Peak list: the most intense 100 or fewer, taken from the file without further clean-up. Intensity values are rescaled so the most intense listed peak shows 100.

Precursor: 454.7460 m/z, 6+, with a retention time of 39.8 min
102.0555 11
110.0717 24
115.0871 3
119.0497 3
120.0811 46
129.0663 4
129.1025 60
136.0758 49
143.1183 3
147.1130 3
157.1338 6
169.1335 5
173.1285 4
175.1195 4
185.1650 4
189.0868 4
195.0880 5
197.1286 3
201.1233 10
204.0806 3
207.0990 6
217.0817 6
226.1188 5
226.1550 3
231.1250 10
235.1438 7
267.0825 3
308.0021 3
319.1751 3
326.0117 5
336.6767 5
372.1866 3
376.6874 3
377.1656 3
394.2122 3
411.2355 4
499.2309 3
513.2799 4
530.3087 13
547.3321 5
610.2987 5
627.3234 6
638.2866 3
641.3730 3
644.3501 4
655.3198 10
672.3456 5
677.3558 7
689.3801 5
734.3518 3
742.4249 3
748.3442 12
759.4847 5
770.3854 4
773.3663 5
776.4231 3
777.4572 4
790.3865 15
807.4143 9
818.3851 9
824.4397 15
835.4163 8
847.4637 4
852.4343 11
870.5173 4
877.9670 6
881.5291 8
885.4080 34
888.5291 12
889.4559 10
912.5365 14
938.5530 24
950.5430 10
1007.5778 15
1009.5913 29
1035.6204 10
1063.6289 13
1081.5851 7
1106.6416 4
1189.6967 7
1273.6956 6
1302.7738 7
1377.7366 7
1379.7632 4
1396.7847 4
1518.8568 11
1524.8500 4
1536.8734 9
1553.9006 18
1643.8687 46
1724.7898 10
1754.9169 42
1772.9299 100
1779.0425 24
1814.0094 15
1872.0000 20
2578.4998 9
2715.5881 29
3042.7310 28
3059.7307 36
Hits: {"KKGNFNYVEFTRILKHGAKDKDD": "90%"}
Chemical formula: C122H191N35O36
Monoisotopic mass: 2722.4191 Da
Precursor mass error: +4.9 ppm
Backbone bonds with an ion: 8 of 22
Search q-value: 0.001
Protein's organism: Mus musculus
Observed mass: 2722.432 Da
Order not fixed by the main ion series: G3-N6, F10-K15, G17-D20, K21-D23
Annotated peaks:
| m/z | ion |
|---|---|
| 102.06 | immonium E |
| 110.07 | immonium H |
| 120.08 | immonium F |
| 129.07 | int GA |
| 129.10 | b2++ |
| 136.08 | immonium Y |
| 189.09 | y3++ |
| 195.09 | int HG |
| 336.68 | b6-NH3++ |
| 372.19 | int GAKD |
| 377.17 | y3 |
| 411.24 | b4-NH3 |
| 672.35 | b6-NH3 |
| 689.38 | b6 |
| 748.34 | y7 |
| 824.44 | a7 |
| 835.42 | b7-NH3 |
| 847.46 | b14-NH3++ |
| 852.43 | b7 |
| 877.97 | y15-H2O++ |
| 885.41 | y8 |
| 1643.87 | y14 |
| 1754.92 | y15-H2O |
| 1772.93 | y15 |
| 1872.00 | y16 |

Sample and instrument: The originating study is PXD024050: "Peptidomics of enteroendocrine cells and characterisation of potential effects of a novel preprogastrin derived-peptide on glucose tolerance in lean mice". The biological material was derived from Mus musculus. Enzyme field: none; sample not digested. For these measurements the instrument was Q Exactive.